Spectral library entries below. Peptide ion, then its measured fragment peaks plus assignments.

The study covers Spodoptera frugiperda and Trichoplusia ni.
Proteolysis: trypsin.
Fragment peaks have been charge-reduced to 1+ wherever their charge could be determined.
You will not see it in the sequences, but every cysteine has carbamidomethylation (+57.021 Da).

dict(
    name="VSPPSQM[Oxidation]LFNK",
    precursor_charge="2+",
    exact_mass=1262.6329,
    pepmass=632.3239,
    msms=[(120.081,2,"immonium F"),(129.103,5,"y1-H2O"),(130.087,1,"y1-NH3"),(147.113,3,"y1"),(157.097,2,"int SP-CO"),(159.113,3,"a2"),(185.092,2,"int SP"),(187.108,3,"b2"),(226.119,2),(244.129,1,"y2-NH3"),(261.156,4,"y2"),(408.226,2,"y3"),(410.205,1,"int PPSQ"),(458.749,2),(530.270,2,"y9-H2O^2+"),(533.242,2),(557.239,2,"int PPSQM[Oxidation]"),(573.274,1,"int PSQM[Oxidation]L"),(589.331,1),(606.328,1),(668.345,1,"y5"),(670.323,5,"int PPSQM[Oxidation]L"),(753.393,2),(789.398,1),(796.404,1,"y6"),(817.391,6),(819.441,2,"y7-CH4SO"),(867.431,1),(868.426,3),(879.542,1),(883.436,7,"y7"),(916.490,9,"y8-CH4SO"),(931.436,3),(932.424,5),(963.468,1,"y8-NH3"),(980.488,36,"y8"),(996.521,2),(1013.542,36,"y9-CH4SO"),(1060.521,3,"y9-NH3"),(1077.541,100,"y9"),(1164.572,2,"y10")]
)
P(correct): 99%

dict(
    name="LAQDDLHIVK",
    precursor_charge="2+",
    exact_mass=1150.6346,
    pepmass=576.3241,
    msms=[(120.081,7),(129.102,10,"y1-H2O"),(130.086,9,"y1-NH3"),(147.113,28,"y1"),(157.134,47,"a2"),(175.119,9),(178.233,11),(183.077,3),(185.129,24,"b2"),(200.103,4,"int AQ"),(216.097,12,"int QD-CO"),(226.082,6),(239.095,24),(244.093,16,"int QD"),(246.182,22,"y2"),(251.150,4,"int LH"),(285.010,11),(299.061,19),(313.187,4,"b3"),(355.070,77),(355.118,4),(359.266,10,"y3"),(384.235,15),(391.163,4),(415.037,9),(418.997,9),(462.231,4),(475.259,30,"y8-H2O^2+"),(481.206,9,"int DDLH"),(496.326,17,"y4"),(567.837,7),(592.236,14),(594.290,10),(609.270,13),(609.400,13),(617.348,3),(632.337,33),(672.406,3),(680.300,8),(693.357,7),(694.342,3),(705.320,10),(722.350,18),(724.439,18,"y6"),(743.378,8),(760.392,20),(765.396,9,"a7"),(769.460,27),(793.386,26,"b7"),(803.407,4),(804.393,9),(821.426,11),(839.464,78,"y7"),(851.447,11),(892.453,7),(906.466,9,"b8"),(907.467,38),(949.513,7,"y8-H2O"),(950.499,100,"y8-NH3"),(967.523,82,"y8"),(1003.517,15),(1005.538,4,"b9"),(1038.561,84,"y9"),(1046.492,4)]
)
P(correct): 99%

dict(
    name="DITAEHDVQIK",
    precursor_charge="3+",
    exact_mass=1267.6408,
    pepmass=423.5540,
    msms=[(120.081,5),(129.103,25,"y1-H2O"),(130.086,16,"y1-NH3"),(136.075,3),(145.097,8,"int TA-CO"),(147.113,42,"y1"),(147.638,3),(149.214,3),(156.102,8),(173.093,9,"int TA"),(175.087,6),(175.119,15),(183.150,5),(187.145,4),(194.833,4),(197.128,4),(201.124,100,"a2"),(206.596,4),(223.832,4),(260.198,8,"y2"),(360.202,5),(406.179,7),(411.548,5),(470.253,6,"y8^2+"),(480.224,5,"int HDVQ"),(487.322,5,"y4"),(520.775,16,"y9^2+"),(554.222,7),(561.297,5),(602.354,7,"y5"),(604.321,5),(619.325,5),(653.287,15),(702.715,6),(732.412,8),(733.391,11),(739.411,26,"y6"),(739.420,15),(781.346,6),(868.457,6,"y7"),(998.240,5)]
)
P(correct): 99%

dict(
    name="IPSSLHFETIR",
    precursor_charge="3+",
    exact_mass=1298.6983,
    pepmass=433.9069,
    msms=[(120.081,43,"immonium F"),(129.102,18),(130.087,6),(136.076,8),(147.112,21),(153.036,4),(156.077,100),(175.119,50,"y1"),(178.240,8),(179.167,5),(199.181,8),(201.122,6,"int SL"),(210.952,10),(233.166,7),(234.168,9),(244.130,5),(244.166,8),(253.093,9),(254.113,6,"int PSS-H2O"),(256.069,5),(260.197,18),(271.104,45),(272.127,8,"int PSS"),(316.171,6),(321.194,8),(355.147,6),(357.215,6),(363.026,6),(364.233,5),(371.614,5),(373.281,7),(380.217,5),(389.253,7,"y3"),(416.159,9),(468.976,5),(502.275,6),(518.291,17,"y4"),(536.286,6,"y9-H2O^2+"),(561.212,7),(593.817,10,"y10^2+"),(604.369,9),(605.369,52),(628.303,6),(665.361,82,"y5"),(802.422,83,"y6"),(1089.569,45,"y9")]
)
P(correct): 99%